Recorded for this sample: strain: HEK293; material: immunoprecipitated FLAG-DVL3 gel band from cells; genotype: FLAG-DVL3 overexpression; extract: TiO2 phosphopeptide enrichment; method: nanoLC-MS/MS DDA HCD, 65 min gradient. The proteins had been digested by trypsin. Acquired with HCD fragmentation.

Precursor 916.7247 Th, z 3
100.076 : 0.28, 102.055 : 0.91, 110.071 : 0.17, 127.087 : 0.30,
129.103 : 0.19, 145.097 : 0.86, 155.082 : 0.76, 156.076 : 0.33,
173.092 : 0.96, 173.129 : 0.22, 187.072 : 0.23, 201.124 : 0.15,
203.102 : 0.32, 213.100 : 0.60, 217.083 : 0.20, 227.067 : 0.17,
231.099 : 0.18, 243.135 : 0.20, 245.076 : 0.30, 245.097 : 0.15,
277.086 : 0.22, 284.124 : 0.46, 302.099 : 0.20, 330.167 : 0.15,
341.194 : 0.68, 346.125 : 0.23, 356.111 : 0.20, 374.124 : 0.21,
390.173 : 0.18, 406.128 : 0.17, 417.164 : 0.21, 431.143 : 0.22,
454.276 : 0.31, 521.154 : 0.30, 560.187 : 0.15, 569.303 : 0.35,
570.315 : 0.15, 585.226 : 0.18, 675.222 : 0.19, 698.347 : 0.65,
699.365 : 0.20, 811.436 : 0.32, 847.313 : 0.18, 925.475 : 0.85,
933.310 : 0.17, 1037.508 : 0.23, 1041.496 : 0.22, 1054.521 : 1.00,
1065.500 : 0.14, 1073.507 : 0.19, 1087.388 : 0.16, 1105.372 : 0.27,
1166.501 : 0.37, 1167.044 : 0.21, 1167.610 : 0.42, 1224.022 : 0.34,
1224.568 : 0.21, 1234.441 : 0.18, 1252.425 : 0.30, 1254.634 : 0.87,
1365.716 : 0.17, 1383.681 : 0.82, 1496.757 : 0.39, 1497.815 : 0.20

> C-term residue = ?
The residue is histidine (H).

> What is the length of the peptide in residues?
24 residues in total.

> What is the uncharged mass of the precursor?
It comes to 2747.152 Da, via (m/z − 1.00728) × 3.

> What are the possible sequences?
#1 ATEDGEEDEEM[Oxidation]IESIENLEDLKGH [0.99]

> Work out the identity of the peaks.
y9+ (1054.521); b2+ (173.092); immonium E (102.055); y11+ (1254.634); a2+ (145.097); y8+ (925.475); y12+ (1383.681); b2-H2O+ (155.082); y3+ (341.194); y6+ (698.347); y2+ (213.100); b3-H2O+ (284.124); y10+ (1167.610); y13+ (1496.757); y20++ (1166.501); y5+ (569.303); y21++ (1224.022); y1+ (156.076); y7+ (811.436); TE-CO internal (203.102); y4+ (454.276); b11+ (1252.425); DEEM[Oxidation] internal (521.154); ED internal (245.076); b10+ (1105.372); GE internal (187.072); y9-NH3+ (1037.508); TED internal (346.125); EM[Oxidation] internal (277.086); EDGE internal (431.143); SI-CO internal (173.129); b4+ (417.164); IE internal (243.135); EDG internal (302.099); ES internal (217.083); EM[Oxidation]I internal (390.173); b6-H2O+ (585.226); TE internal (231.099); EEM[Oxidation] internal (406.128); ED-H2O internal (227.067); immonium H (110.071); b10-H2O+ (1087.388); SI internal (201.124); IES internal (330.167)

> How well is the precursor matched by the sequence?
The calculated value is m/z 916.7274, and the resulting error is -2.9 ppm.

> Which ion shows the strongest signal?
That's y9+ at m/z 1054.521, in other words the last 9 residues (ENLEDLKGH), charge 1+.

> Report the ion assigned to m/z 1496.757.
The peak at m/z 1496.757 is y13+: the last 13 residues (IESIENLEDLKGH), charge 1+.